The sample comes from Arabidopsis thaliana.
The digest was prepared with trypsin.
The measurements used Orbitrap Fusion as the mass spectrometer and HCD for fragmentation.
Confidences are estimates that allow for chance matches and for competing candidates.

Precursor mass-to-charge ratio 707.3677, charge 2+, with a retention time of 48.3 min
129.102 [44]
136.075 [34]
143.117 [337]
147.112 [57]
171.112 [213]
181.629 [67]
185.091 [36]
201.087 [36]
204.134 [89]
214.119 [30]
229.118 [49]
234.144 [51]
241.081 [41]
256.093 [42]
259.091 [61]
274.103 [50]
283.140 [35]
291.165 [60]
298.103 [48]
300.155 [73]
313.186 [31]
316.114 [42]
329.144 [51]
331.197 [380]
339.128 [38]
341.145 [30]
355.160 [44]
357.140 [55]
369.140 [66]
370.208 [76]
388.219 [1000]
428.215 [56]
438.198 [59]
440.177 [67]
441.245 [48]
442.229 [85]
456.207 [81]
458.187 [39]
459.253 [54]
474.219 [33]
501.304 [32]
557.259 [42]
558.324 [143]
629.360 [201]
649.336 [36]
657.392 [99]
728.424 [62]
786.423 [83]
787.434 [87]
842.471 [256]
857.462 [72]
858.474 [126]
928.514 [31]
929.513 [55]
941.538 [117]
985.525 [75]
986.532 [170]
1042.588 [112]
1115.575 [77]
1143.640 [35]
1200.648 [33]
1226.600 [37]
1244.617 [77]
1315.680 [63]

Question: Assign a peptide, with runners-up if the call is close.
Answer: AVEEGAAEVGIPSGK (90%)

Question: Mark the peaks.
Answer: [(129.102, "y1-H2O"), (143.117, "a2"), (147.112, "y1"), (171.112, "b2"), (185.091, "PS internal"), (201.087, "AE internal"), (204.134, "y2"), (229.118, "VE internal"), (241.081, "EE-H2O internal"), (259.091, "EE internal"), (291.165, "y3"), (298.103, "EEG-H2O internal"), (300.155, "b3"), (316.114, "EEG internal"), (329.144, "EGAA internal"), (370.208, "y4-H2O"), (388.219, "y4"), (501.304, "y5"), (557.259, "b6"), (558.324, "y6"), (657.392, "y7"), (786.423, "y8"), (857.462, "y9"), (928.514, "y10"), (985.525, "y11"), (1226.600, "y13-NH3")]

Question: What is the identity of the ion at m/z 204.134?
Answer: The peak at m/z 204.134 is y2: the last 2 residues (GK), charge 1+.

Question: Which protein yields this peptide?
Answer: Starch synthase 1, chloroplastic/amyloplastic (SS1, Q9FNF2), residues 123 to 137; number of other genes with the same peptide: 4.

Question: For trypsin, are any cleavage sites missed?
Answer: Zero.